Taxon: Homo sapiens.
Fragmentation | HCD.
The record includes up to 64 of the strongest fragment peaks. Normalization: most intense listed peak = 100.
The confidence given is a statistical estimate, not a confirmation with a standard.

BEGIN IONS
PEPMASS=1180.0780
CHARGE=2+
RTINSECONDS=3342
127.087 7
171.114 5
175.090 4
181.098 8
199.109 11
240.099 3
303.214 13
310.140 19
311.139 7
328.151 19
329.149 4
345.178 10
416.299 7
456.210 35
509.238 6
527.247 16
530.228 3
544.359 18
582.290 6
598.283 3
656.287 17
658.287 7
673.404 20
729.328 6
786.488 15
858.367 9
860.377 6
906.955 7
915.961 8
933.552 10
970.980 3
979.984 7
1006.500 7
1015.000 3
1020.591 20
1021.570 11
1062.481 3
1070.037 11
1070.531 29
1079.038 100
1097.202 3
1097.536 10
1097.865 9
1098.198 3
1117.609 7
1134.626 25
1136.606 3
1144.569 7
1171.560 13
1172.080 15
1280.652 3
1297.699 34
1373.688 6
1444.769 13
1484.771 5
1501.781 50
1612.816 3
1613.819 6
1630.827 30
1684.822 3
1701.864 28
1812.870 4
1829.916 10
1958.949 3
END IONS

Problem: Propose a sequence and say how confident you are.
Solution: AMPTEQAEGFYNSFLEQLRK
How sure: 0.99

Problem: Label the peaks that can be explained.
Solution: 171.114 (internal PT-CO), 175.090 (a2), 181.098 (internal PT-H2O), 199.109 (internal PT), 303.214 (y2), 310.140 (internal PTE-H2O), 311.139 (internal FY), 328.151 (internal PTE), 329.149 (internal EQA), 416.299 (y3), 456.210 (internal PTEQ), 527.247 (internal PTEQA), 530.228 (b5), 544.359 (y4), 656.287 (internal PTEQAE), 658.287 (b6), 673.404 (y5), 729.328 (b7), 786.488 (y6), 858.367 (b8), 906.955 (y15-NH3++), 933.552 (y7), 970.980 (y16-H2O++), 979.984 (y16++), 1020.591 (y8), 1070.037 (y18-H2O++), 1070.531 (y18-NH3++), 1079.038 (y18++), 1117.609 (y9-NH3), 1134.626 (y9), 1144.569 (y19++), 1171.560 (p-NH3++), 1280.652 (y10-NH3), 1297.699 (y10), 1444.769 (y11), 1484.771 (y12-NH3), 1501.781 (y12), 1612.816 (y13-H2O), 1613.819 (y13-NH3), 1630.827 (y13), 1684.822 (y14-NH3), 1701.864 (y14), 1812.870 (y15-NH3), 1829.916 (y15), 1958.949 (y16)

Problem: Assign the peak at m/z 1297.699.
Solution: Identity of m/z 1297.699: y10 - the last 10 residues (YNSFLEQLRK), charge 1+.

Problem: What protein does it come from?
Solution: D-aminoacyl-tRNA deacylase 1 (DTD1, Q8TEA8), residues 96 to 115.